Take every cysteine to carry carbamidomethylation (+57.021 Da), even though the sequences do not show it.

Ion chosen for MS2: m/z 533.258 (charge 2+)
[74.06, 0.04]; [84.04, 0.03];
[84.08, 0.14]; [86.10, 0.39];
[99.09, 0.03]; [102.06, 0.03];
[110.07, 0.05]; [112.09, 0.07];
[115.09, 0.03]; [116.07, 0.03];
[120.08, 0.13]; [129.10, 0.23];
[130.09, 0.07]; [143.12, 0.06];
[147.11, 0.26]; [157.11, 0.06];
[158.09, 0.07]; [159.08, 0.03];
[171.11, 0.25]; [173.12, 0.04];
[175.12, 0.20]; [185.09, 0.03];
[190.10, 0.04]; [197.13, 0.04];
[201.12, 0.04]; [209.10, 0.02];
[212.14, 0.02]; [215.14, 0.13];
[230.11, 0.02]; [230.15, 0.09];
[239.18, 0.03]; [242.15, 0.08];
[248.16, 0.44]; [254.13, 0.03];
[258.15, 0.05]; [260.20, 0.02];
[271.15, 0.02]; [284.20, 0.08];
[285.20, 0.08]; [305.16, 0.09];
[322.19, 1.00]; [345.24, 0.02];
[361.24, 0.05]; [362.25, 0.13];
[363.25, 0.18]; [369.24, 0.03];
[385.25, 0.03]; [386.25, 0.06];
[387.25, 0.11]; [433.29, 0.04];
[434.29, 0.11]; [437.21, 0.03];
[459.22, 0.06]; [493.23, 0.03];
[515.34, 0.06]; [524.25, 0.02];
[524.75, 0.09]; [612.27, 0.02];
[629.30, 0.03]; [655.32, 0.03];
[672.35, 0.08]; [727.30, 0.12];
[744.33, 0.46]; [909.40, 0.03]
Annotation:
- immonium T, 74.06
- immonium E-H2O, 84.04
- immonium E, 102.06
- immonium R-NH3, 112.09
- immonium F, 120.08
- y1-H2O, 157.11
- y1-NH3, 158.09
- y1, 175.12
- b2-NH3, 254.13
- b2, 271.15
- y2-NH3, 305.16
- y2, 322.19
- y3, 437.21
- p-H2O 2+, 524.25
- p-NH3 2+, 524.75
- b5-NH3, 612.27
- b5, 629.30
- b6-NH3, 727.30
- b6, 744.33
- y7, 909.40
Matches:
1. RNQTEDFR 99%
Formula: C43H68N16O16
Monoisotopic mass: 1064.4999 Da
Share of listed intensity explained: 40%
Bonds covered: 5 of 7
Species: Caenorhabditis elegans
Stretches of unproven order: Q3-E5

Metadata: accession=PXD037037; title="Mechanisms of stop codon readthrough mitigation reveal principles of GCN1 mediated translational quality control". Species listed for the study: Caenorhabditis elegans and Homo sapiens. The protease here was trypsin. Mass spectrometer: Q Exactive HF. Fragmentation method: HCD.